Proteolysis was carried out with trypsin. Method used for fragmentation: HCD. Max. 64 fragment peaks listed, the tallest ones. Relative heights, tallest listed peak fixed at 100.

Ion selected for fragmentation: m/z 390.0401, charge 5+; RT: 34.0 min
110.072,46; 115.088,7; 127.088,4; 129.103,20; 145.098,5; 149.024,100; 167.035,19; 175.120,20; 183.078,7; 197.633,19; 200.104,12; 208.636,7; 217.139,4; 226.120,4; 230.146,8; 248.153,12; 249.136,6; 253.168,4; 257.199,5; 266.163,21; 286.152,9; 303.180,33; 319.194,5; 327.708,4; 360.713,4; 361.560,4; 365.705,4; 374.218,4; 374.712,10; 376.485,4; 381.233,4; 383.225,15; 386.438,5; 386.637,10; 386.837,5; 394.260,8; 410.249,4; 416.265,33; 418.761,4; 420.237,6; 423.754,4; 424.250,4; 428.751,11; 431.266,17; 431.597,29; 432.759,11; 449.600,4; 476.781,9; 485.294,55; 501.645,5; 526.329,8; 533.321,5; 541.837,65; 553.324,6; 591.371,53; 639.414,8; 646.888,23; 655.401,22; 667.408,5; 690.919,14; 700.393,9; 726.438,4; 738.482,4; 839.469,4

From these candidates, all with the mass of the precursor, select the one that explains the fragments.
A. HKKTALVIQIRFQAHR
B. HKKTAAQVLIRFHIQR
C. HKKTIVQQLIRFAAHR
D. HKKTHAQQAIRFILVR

Choice B (HKKTAAQVLIRFHIQR).

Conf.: confident, 99%
Peaks accounted for: 541.837 y8^2, 485.294 y7^2, 591.371 y9^2, 110.072 imm(H), 416.265 y3, 303.180 y2, 646.888 y10-NH3^2, 655.401 y10^2, 266.163 b2, 175.120 y1, 197.633 b3^2, 383.225 b7^2, 690.919 y11^2, 200.104 int. AQ, 432.759 b8^2, 428.751 y6^2, 374.712 b7-NH3^2, 386.637 p-NH3^5, 286.152 y2-NH3, 700.393 y5, 476.781 y7-NH3^2, 394.260 b3, 208.636 y3^2, 249.136 b2-NH3, 553.324 y4, 420.237 y6-NH3^2, 533.321 y8-NH3^2, 386.837 p-NH3^5 isotope, 257.199 int. KK, 319.194 b6^2, 386.438 p-H2O^5, 361.560 y8^3, 374.218 b7-H2O^2, 726.438 y12^2, 839.469 y6-NH3, 424.250 b8-NH3^2, 423.754 b8-H2O^2